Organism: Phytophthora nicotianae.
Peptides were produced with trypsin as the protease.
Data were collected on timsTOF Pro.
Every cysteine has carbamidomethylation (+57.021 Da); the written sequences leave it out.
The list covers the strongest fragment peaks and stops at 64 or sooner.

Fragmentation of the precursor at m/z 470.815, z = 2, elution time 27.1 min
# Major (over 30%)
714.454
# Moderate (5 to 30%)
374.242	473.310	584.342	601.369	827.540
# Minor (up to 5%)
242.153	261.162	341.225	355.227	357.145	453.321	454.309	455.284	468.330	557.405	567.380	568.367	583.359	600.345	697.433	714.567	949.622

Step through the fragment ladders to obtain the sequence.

Since the precursor at m/z 470.815 has charge 2+, its neutral mass is 939.615 Da.

The y ions, taken from the C-terminus, build up from water plus a proton (19.018):
y 374.242: +355.224 = a gap (residues unknown)
y 473.310: +99.068 = V
y 601.369: +128.059 = Q
y 714.454: +113.085 = L/I
y 827.540: +113.086 = L/I
Last y -> MH+ (whole peptide): 113.08 = L/I

Partial sequence: LLLQV<355.224>. I and L are not distinguished.

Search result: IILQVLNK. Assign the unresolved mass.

Gap 355.224 -> LNK (355.222)
Its calculated mass is 939.612 Da, and the precursor gives 939.615.

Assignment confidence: 99%
Peak assignments: 242.153: internal LQ, 374.242: y3, 473.310: y4, 584.342: y5-NH3, 601.369: y5, 697.433: y6-NH3, 714.454: y6, 827.540: y7